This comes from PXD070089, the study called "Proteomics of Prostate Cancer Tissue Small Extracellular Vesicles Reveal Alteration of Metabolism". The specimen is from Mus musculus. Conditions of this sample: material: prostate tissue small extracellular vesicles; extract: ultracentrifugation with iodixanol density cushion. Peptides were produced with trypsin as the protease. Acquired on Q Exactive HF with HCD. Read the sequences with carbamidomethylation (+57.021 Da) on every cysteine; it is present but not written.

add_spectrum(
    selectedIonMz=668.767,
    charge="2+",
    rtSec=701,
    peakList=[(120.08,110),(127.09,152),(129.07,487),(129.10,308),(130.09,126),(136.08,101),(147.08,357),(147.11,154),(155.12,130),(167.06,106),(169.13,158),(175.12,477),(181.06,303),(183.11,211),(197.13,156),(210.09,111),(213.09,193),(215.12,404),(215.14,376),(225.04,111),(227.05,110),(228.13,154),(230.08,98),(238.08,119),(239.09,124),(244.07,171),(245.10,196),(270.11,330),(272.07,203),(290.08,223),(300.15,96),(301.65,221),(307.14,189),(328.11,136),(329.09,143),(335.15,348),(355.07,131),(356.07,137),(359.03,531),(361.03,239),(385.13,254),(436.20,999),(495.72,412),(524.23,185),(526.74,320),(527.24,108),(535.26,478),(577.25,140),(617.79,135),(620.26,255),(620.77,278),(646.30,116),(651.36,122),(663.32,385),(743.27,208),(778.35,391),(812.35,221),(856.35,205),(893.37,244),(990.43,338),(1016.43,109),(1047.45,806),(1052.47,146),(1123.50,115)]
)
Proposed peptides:
#1 ECGPDDQVTCR (prob. 0.99)
Modifications: only the fixed ones; Elemental formula: C50H81N17O22S2; Theoretical neutral mass: 1335.5183 Da; Matched intensity: 42%; Bonds covered: 9 of 10; Protein: Mucin-2 (Fcgbpl1, E9PVG8); Species: Mus musculus; Neutral mass: 1335.519 Da; Specificity: one end was not made by the enzyme; Residues whose order the peaks leave open: E1-C2
Fragment assignments: 436.20: y3; 1047.45: y9; 535.26: y4; 175.12: y1; 495.72: y8²⁺; 778.35: y6; 663.32: y5; 335.15: y2; 990.43: y8; 270.11: GPD internal; 385.13: GPDD internal; 893.37: y7; 290.08: b2; 272.07: b2-H2O; 524.23: y9²⁺; 329.09: b3-H2O; 328.11: PDD internal; 646.30: y5-NH3